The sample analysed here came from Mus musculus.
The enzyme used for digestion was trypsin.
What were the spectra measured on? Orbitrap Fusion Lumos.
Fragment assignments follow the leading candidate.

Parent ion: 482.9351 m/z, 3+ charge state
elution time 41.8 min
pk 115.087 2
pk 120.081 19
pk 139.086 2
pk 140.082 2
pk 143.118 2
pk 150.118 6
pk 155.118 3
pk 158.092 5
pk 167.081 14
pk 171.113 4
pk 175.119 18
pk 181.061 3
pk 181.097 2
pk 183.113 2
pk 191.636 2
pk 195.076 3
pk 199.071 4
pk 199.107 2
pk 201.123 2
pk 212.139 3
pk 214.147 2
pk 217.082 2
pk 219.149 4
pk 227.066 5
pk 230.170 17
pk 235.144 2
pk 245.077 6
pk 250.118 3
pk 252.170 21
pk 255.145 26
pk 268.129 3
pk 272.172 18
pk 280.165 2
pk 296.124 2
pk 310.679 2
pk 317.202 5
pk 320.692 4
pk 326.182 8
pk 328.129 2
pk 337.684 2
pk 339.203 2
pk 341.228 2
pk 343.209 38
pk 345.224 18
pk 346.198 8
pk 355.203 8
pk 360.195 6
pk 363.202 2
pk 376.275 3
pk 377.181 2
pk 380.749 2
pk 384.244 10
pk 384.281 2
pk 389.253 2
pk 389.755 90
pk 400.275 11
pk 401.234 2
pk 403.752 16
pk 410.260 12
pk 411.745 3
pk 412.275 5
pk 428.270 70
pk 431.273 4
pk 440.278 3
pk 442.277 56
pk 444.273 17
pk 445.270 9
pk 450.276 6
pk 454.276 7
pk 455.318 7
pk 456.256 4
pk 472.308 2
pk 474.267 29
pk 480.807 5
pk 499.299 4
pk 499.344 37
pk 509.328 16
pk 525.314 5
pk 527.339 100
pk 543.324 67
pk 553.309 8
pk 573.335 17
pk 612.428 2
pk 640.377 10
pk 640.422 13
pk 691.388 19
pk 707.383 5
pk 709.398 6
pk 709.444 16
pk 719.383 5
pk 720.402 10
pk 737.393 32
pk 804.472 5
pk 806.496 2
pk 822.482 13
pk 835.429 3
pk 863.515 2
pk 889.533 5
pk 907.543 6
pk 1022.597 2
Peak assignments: 143.118 (int VA-CO), 158.092 (y1-NH3), 171.113 (int VA), 175.119 (y1), 181.097 (int PT-H2O), 183.113 (int TV-H2O), 199.107 (int PT), 201.123 (int TV), 230.170 (cleaved tag), 255.145 (y2-NH3), 272.172 (y2), 320.692 (y6^2+), 326.182 (y3-NH3), 343.209 (y3), 355.203 (y7-H3PO4^2+), 400.275 (a2), 410.260 (b2-H2O), 411.745 (y8-H3PO4^2+), 428.270 (b2), 442.277 (y4), 450.276 (parent-H3PO4^3+), 499.344 (a3), 509.328 (b3-H2O), 525.314 (y5-H2O), 527.339 (b3), 543.324 (y5), 612.428 (a4), 640.377 (y6), 640.422 (b4), 709.398 (y7-H3PO4), 709.444 (b5-H3PO4), 806.496 (b6-H3PO4), 822.482 (y8-H3PO4), 907.543 (b7-H3PO4), 1022.597 (y10-H3PO4)
Sequence: [TMT6plex]-PTVIS[Phospho]PTVAPR
Estimated confidence: 0.99
Mods: a TMT 6/10/11-plex tag on the N-terminus and phosphorylation on S5; Precursor error: -0.8 ppm; Cleavages seen: 9 of 10; Taxon: Mus musculus